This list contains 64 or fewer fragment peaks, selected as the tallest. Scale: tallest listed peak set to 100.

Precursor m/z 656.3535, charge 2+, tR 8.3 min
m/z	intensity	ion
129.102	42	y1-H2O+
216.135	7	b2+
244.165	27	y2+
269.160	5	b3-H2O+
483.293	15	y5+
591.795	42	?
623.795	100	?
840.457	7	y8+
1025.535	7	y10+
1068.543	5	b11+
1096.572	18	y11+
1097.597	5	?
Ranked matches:
* SKANATQQPAAPK | highly likely, 90%
Molecular formula: C55H94N18O19
Theoretical neutral mass: 1310.6943 Da
Cleavages seen: 5 of 12
Observed mass: 1310.692 Da

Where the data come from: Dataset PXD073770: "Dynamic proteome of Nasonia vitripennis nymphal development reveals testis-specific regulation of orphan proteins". Sample origin: Nasonia vitripennis. The peptides come from proteins digested with trypsin. The instrument was Q Exactive HF.